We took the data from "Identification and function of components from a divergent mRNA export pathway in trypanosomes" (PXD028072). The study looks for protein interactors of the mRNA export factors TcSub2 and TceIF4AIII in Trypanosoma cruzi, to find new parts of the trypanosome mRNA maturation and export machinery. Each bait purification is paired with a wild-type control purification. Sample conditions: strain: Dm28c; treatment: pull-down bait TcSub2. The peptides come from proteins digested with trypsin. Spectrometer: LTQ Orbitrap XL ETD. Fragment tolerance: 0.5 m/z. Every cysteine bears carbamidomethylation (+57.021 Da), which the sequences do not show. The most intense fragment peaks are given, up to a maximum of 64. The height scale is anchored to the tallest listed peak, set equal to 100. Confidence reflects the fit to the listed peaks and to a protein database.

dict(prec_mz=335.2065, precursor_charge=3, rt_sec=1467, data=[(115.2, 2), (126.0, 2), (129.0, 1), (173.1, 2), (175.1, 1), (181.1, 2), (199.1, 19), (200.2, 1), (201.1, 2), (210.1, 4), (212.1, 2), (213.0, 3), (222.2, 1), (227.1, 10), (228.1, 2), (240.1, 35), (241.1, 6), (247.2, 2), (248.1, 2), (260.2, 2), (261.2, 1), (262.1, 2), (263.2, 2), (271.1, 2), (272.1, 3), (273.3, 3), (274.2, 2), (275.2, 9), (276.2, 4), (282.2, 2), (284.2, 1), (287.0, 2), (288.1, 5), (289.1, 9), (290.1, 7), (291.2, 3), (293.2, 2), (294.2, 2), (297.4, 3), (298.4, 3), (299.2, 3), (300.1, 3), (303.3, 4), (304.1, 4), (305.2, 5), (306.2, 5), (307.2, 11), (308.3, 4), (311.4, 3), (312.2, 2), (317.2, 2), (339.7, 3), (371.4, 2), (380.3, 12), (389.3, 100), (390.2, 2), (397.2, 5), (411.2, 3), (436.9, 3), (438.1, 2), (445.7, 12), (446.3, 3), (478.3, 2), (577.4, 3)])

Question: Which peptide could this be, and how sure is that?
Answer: LIVTVHHGK (98%)

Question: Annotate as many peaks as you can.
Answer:
y7(2+)	389.3
y4(2+)	240.1
a2	199.1
y7-H2O(2+)	380.3
y8(2+)	445.7
b2	227.1
y5(2+)	289.1
y5	577.4
y4	478.3